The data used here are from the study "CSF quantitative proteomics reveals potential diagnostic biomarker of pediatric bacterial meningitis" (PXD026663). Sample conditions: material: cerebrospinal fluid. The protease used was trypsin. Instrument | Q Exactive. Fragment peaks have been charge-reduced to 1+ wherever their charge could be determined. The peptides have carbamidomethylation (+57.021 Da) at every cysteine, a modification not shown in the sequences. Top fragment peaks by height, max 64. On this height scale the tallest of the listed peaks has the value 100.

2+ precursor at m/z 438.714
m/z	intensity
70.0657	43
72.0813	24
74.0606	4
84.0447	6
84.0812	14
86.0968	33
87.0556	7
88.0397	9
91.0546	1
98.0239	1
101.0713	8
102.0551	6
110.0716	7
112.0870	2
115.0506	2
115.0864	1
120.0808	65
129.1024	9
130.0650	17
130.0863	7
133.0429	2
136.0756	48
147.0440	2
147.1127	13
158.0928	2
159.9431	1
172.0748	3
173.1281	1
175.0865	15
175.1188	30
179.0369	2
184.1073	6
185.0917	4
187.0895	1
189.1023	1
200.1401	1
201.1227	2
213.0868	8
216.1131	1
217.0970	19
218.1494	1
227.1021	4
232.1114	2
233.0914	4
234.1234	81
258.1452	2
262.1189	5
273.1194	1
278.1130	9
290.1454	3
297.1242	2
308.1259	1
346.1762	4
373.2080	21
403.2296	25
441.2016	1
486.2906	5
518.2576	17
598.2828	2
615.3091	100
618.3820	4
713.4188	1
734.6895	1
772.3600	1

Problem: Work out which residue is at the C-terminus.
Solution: That is arginine (R).

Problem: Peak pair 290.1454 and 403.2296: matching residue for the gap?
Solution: gap=113.0842; residue=leucine or isoleucine (L/I); residue mass=113.0841

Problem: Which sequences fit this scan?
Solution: NFPDLDR (prob. 99%)

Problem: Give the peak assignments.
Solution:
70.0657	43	imm(P)
72.0813	24	?
74.0606	4	?
84.0447	6	?
84.0812	14	?
86.0968	33	imm(L/I)
87.0556	7	a1+
88.0397	9	imm(D)
91.0546	1	?
98.0239	1	?
101.0713	8	?
102.0551	6	?
110.0716	7	?
112.0870	2	imm(R-NH3)
115.0506	2	?
115.0864	1	?
120.0808	65	imm(F)
129.1024	9	?
130.0650	17	?
130.0863	7	?
133.0429	2	?
136.0756	48	?
147.0440	2	?
147.1127	13	?
158.0928	2	y1-NH3+
159.9431	1	?
172.0748	3	?
173.1281	1	?
175.0865	15	?
175.1188	30	y1+
179.0369	2	?
184.1073	6	?
185.0917	4	internal-PD-CO
187.0895	1	?
189.1023	1	?
200.1401	1	?
201.1227	2	?
213.0868	8	internal-PD
216.1131	1	?
217.0970	19	?
218.1494	1	?
227.1021	4	?
232.1114	2	?
233.0914	4	?
234.1234	81	a2+
258.1452	2	?
262.1189	5	b2+
273.1194	1	y2-NH3+
278.1130	9	?
290.1454	3	y2+
297.1242	2	?
308.1259	1	?
346.1762	4	?
373.2080	21	?
403.2296	25	y3+
441.2016	1	?
486.2906	5	?
518.2576	17	y4+
598.2828	2	y5-NH3+
615.3091	100	y5+
618.3820	4	?
713.4188	1	?
734.6895	1	?
772.3600	1	?

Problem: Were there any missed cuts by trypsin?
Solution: There are none.

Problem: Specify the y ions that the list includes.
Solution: y1, y2, y3, y4 and y5.

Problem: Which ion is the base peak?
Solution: The peak at m/z 615.3091 comes from y5+, that is, the last 5 residues (PDLDR), charge 1+.